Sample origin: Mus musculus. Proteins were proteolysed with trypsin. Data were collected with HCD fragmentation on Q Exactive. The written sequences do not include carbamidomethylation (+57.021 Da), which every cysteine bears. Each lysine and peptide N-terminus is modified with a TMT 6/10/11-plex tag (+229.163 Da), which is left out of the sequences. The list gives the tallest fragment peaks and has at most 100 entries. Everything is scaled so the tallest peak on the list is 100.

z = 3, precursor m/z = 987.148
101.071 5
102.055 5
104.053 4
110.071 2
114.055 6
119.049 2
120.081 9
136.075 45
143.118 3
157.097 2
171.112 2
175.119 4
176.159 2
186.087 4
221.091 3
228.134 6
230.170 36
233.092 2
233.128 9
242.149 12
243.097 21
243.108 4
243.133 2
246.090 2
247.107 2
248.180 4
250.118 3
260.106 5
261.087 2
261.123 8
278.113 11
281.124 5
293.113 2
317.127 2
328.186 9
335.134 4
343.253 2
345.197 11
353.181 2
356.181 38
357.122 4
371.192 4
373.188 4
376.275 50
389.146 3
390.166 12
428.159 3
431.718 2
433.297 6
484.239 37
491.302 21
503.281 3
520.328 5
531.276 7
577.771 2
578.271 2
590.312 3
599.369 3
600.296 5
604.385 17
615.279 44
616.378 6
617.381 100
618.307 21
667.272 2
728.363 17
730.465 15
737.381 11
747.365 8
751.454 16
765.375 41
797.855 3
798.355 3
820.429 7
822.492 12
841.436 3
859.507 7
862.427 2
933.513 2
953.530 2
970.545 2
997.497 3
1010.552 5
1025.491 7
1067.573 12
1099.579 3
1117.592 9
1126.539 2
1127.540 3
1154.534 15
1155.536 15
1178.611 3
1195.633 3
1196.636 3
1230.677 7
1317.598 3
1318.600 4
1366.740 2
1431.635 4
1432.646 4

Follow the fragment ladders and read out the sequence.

The 3+ precursor ion, m/z 987.148, has neutral mass 2958.422 Da.

y ladder as read from the C-terminus, with water plus a proton (19.018) as the base:
y1 376.275: +357.257 = K(+229.16)
y2 491.302: +115.027 = D
y3 604.385: +113.083 = L/I
y4 751.454: +147.069 = F
y5 822.492: +71.038 = A
y6 953.530: +131.038 = M
y7 1010.552: +57.022 = G
y8 1067.573: +57.021 = G
y9 1195.633: +128.060 = Q
From: last y ion; to: whole peptide (MH+); difference: 1763.80 = a gap, not read here

b series (read from the N-terminus; start 1.007, a proton):
b1 345.197: +344.190 = D with the terminal +229.16
b2 531.276: +186.079 = W
b3 618.307: +87.031 = S
b4 765.375: +147.068 = F
b5 862.427: +97.052 = P
b6 1025.491: +163.064 = Y
b7 1154.534: +129.043 = E
b8 1317.598: +163.064 = Y
b9 1431.635: +114.037 = N

Given the precursor mass, the b ion at 1431.635 and the y ion at 1195.633 break bonds that are 333.17 apart: a gap, not read here

What the steps support is DWSFPYEYN(333.17 Da)QGGMAFLDK; they leave the rest open. Read L as L or I.

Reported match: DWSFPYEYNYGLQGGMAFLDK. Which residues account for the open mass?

The gap of 333.17 is YGL, calculated 333.169.
Its calculated mass is 2958.430 Da, and the precursor gives 2958.422.

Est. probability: 99%
Labelled peaks: 376.275 -> y1 | 491.302 -> y2 | 604.385 -> y3 | 751.454 -> y4 | 822.492 -> y5 | 953.530 -> y6 | 1010.552 -> y7 | 1067.573 -> y8 | 1195.633 -> y9 | 345.197 -> b1 | 531.276 -> b2 | 618.307 -> b3 | 765.375 -> b4 | 862.427 -> b5 | 1025.491 -> b6 | 1154.534 -> b7 | 1317.598 -> b8 | 1431.635 -> b9 | 1178.611 -> y9-NH3 | 600.296 -> b3-H2O | 747.365 -> b4-H2O | 503.281 -> a2 | 590.312 -> a3 | 737.381 -> a4 | 997.497 -> a6 | 1126.539 -> a7 | 243.108 -> QGG internal | 246.090 -> GGM internal | 260.106 -> GMA internal | 317.127 -> GGMA internal | 335.134 -> NYG internal | 390.166 -> PYE internal | 667.272 -> PYEYN internal | 101.071 -> imm Q | 102.055 -> imm E | 104.053 -> imm M | 120.081 -> imm F | 136.075 -> imm Y | 230.170 -> whole tag | 1127.540 -> a7 isotope | 1155.536 -> b7 isotope | 1196.636 -> y9 isotope | 1318.600 -> b8 isotope | 1432.646 -> b9 isotope